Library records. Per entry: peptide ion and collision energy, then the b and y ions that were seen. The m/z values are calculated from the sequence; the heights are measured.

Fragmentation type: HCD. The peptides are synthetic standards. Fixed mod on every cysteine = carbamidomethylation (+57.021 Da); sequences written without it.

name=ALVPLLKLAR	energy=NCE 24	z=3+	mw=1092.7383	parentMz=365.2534
M/Z	Relative intensity	annotation
175.119	1	y1
185.128	14	b2
246.156	1	y2
357.255	4	y6++
359.240	5	y3
405.782	100	y7++
455.316	50	y8++
487.335	10	y4
511.858	3	y9++
600.419	17	y5
713.503	11	y6
810.556	10	y7

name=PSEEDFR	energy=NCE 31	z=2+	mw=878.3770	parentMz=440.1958
M/Z	Relative intensity	annotation
175.119	9	y1
185.092	12	b2
314.135	2	b3
322.187	88	y2
437.214	7	y3
443.177	1	b4
558.204	6	b5
566.257	11	y4
695.299	28	y5
782.332	100	y6

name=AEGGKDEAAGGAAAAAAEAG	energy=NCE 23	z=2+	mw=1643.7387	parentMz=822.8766
M/Z	Relative intensity	annotation
147.076	7	y2
201.087	24	b2
258.108	15	b3
276.119	14	y3
347.156	16	y4
418.193	14	y5
443.225	4	b5
472.209	3	b11++
489.230	12	y6
507.728	14	b12++
543.247	39	b13++
558.252	6	b6
560.267	9	y7
578.765	71	b14++
614.284	100	b15++
631.305	5	y8
649.802	95	b16++
685.321	54	b17++
687.294	9	b7
702.342	1	y9
722.837	7	y18++
749.842	75	b18++
758.332	16	b8
785.361	35	b19++
816.385	5	y11
829.369	22	b9
886.390	6	b10
887.422	4	y12
943.412	5	b11
1014.449	14	b12
1085.486	16	b13
1156.523	22	b14
1227.560	24	b15
1298.597	20	b16
1369.634	12	b17
1444.666	1	y18

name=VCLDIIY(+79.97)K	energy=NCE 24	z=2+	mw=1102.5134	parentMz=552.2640
M/Z	Relative intensity	annotation
147.113	4	y1
260.106	68	b2
373.190	11	b3
390.142	14	y2
488.217	9	b4
502.730	44	y7++
503.227	27	y3
601.301	5	b5
616.311	13	y4
714.385	1	b6
731.338	42	y5
844.422	100	y6
1004.452	17	y7

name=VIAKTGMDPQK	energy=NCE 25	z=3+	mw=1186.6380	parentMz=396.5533
M/Z	Relative intensity	annotation
147.113	11	y1
186.616	1	y3++
213.160	21	b2
244.129	2	y4++
275.171	3	y2
372.224	91	y3
452.731	26	y8++
487.251	6	y4
488.250	100	y9++
544.792	73	y10++
618.292	3	y5
675.313	22	y6
701.401	1	b7
776.361	80	y7
904.456	8	y8
975.493	3	y9

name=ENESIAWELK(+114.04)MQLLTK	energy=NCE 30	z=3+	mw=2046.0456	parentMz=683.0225
M/Z	Relative intensity	annotation
147.113	25	y1
244.093	21	b2
248.160	57	y2
361.245	28	y3
373.135	6	b3
474.329	23	y4
488.286	42	y7++
544.828	44	y8++
602.387	31	y5
609.350	19	y9++
644.289	3	b6
702.389	70	y10++
733.428	91	y6
737.908	97	y11++
794.450	100	y12++
837.966	29	y13++
902.487	21	y14++
959.509	5	y15++
975.566	54	y7
1088.650	43	y8
1217.692	34	y9
1403.771	10	y10
1474.809	6	y11

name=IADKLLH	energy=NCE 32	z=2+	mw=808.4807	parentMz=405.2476
M/Z	Relative intensity	annotation
156.077	100	y1
185.128	18	b2
255.674	6	y4++
269.161	55	y2
313.187	10	y5++
348.706	32	y6++
382.245	21	y3
428.250	45	b4
510.340	21	y4
541.334	44	b5
625.367	37	y5
696.404	72	y6

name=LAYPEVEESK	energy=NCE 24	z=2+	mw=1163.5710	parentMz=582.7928
M/Z	Relative intensity	annotation
185.128	27	b2
234.145	3	y2
348.192	18	b3
363.187	1	y3
409.201	29	y7++
490.732	88	y8++
492.230	2	y4
591.298	3	y5
720.341	5	y6
817.394	100	y7
980.457	24	y8
1051.494	8	y9

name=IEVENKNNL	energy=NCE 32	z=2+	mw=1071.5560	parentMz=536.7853
M/Z	Relative intensity	annotation
132.102	5	y1
243.134	100	b2
246.145	2	y2
342.202	7	b3
488.283	10	y4
602.326	22	y5
731.368	24	y6
827.426	5	b7
830.437	48	y7
941.469	10	b8
959.479	16	y8

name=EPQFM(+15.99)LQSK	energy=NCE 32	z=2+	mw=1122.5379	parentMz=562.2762
M/Z	Relative intensity	annotation
147.113	25	y1
234.145	100	y2
362.203	49	y3
385.199	4	y6++
449.229	4	y7++
475.287	90	y4
497.755	39	y8++
622.323	86	y5
769.391	100	y6
897.450	63	y7

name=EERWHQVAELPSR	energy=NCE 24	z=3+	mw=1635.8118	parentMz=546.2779
M/Z	Relative intensity	annotation
359.204	22	y3
433.699	100	b6++
472.288	22	y4
483.233	67	b7++
518.752	33	b8++
583.273	33	b9++
601.330	33	y5
639.815	11	b10++
672.367	78	y6
738.332	33	b5
771.436	44	y7

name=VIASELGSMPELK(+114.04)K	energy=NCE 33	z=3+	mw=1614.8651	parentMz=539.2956
M/Z	Relative intensity	annotation
147.113	4	y1
213.160	17	b2
284.197	3	b3
364.719	41	y5++
371.229	2	b4
389.251	17	y2
430.239	3	y6++
500.271	7	b5
502.335	19	y3
558.808	2	y9++
613.356	6	b6
631.377	12	y4
670.377	3	b7
702.364	1	y12++
728.430	100	y5
757.409	3	b8
859.471	9	y6
946.503	9	y7
985.502	3	b10
1003.524	25	y8
1116.608	6	y9

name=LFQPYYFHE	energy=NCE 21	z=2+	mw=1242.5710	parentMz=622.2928
M/Z	Relative intensity	annotation
148.060	1	y1
261.160	22	b2
285.119	3	y2
379.661	1	y5++
389.218	36	b3
432.188	8	y3
492.217	16	y7++
565.751	4	y8++
595.251	5	y4
649.334	2	b5
758.314	5	y5
812.398	2	b6
855.367	100	y6
983.426	10	y7
1130.494	3	y8

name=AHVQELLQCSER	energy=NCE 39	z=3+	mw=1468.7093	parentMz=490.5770
M/Z	Relative intensity	annotation
175.119	100	y1
209.103	66	b2
276.116	1	y4++
283.140	5	b5++
304.162	12	y2
308.172	52	b3
340.145	2	y5++
391.194	32	y3
436.230	33	b4
460.253	4	b8++
551.224	65	y4
565.273	86	b5
678.357	40	b6
679.283	68	y5
791.441	4	b7
792.367	21	y6